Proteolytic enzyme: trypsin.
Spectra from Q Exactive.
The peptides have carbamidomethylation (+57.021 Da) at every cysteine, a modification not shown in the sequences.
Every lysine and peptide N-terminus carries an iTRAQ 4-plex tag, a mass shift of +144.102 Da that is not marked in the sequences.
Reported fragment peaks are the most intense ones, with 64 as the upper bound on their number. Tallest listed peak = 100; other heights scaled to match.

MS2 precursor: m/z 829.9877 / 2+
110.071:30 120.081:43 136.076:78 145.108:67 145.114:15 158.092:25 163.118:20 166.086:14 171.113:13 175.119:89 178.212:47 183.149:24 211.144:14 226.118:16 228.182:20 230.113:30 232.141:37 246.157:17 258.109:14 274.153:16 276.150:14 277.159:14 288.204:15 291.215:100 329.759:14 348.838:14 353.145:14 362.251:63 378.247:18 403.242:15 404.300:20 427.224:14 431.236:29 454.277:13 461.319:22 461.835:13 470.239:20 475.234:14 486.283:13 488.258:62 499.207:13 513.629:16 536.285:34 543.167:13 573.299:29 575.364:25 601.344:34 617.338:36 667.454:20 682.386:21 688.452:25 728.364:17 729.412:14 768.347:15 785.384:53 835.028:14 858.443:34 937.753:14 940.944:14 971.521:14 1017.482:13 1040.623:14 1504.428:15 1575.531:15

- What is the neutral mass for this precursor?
  The expression (m/z − 1.00728) × 2 evaluates to 1657.961 Da.

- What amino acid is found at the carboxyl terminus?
  Lysine, written K.

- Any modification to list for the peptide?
  No reportable modification.

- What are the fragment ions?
    291.215 y(1)
  362.251 y(2)
  461.319 y(3)
  575.364 y(4)
  688.452 y(5)
  232.141 b(1)
  431.236 b(3)
  488.258 b(4)
  601.344 b(5)
  858.443 b(7)
  971.521 b(8)
  1040.623 y(8)-H2O
  403.242 a(3)
  145.108 tag ion

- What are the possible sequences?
  SAQGIQELLNVAK
Conf.: 99%

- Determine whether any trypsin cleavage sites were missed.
  No site was missed.